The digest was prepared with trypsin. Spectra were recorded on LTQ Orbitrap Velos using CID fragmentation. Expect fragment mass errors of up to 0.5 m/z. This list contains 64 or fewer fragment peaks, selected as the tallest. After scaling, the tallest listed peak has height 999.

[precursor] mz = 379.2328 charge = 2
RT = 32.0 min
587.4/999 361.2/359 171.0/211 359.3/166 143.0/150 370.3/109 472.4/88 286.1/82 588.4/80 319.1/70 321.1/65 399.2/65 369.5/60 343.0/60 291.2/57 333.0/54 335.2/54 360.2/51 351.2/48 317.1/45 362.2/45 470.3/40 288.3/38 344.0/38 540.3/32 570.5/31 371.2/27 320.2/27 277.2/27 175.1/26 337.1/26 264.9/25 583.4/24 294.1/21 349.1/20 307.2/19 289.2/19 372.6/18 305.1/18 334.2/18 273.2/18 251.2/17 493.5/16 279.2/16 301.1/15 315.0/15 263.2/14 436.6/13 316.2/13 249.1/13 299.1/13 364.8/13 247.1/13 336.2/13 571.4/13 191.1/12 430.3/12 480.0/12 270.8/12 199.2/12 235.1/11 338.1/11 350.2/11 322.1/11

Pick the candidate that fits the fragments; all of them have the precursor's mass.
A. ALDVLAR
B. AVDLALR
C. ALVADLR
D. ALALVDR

AVDLALR, labeled B. Matched b and y ions stand at 5 for A, 12 for B, 5 for C and 5 for D.

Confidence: confident
Fragment matches:
- 143.0: a2
- 171.0: b2
- 175.1: y1
- 286.1: b3
- 288.3: y2
- 359.3: y3
- 360.2: y3 isotope
- 370.3: precursor-H2O++
- 399.2: b4
- 470.3: b5
- 472.4: y4
- 583.4: b6
- 587.4: y5
- 588.4: y5 isotope